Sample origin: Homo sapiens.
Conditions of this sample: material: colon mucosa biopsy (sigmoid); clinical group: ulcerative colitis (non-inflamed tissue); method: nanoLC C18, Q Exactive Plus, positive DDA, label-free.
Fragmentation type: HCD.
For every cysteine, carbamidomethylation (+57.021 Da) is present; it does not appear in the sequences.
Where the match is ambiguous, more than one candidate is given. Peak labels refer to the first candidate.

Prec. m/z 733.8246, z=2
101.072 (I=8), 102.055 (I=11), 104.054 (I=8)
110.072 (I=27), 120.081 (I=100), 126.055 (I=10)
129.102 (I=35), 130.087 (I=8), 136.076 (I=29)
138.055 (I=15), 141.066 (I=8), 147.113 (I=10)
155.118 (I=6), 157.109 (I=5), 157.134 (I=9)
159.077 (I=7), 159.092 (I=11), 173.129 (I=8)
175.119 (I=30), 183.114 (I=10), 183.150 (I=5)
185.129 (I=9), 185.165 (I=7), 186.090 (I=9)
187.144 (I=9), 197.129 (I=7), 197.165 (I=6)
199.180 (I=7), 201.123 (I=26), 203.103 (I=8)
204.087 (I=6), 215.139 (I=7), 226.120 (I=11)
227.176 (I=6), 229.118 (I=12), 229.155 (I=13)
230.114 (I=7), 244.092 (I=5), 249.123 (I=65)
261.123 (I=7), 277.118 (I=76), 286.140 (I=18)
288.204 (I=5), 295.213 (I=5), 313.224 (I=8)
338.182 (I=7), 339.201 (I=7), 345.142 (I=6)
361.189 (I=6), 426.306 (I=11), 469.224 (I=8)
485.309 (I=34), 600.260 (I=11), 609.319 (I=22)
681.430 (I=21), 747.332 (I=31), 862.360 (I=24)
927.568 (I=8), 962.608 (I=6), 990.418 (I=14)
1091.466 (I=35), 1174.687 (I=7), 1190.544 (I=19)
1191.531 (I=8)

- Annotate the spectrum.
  {"imm Q": 101.072, "imm E": 102.055, "imm M": 104.054, "imm F": 120.081, "imm Y": 136.076, "y1-H2O": 157.109, "int. VT-CO": 173.129, "y1": 175.119, "int. VT-H2O": 183.114, "int. VT": 201.123, "int. EV": 229.118, "int. TQ": 230.114, "int. QD": 244.092, "a2": 249.123, "b2": 277.118, "y2": 338.182, "int. TQD": 345.142, "y3": 469.224, "y4": 600.260, "y5": 747.332, "y6": 862.360, "y7": 990.418, "y8": 1091.466, "y9": 1190.544}

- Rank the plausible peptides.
  1. FEVTQDFMMYR - secure, 99%

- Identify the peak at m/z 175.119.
  m/z 175.119: y1, the last residue (R), charge 1+.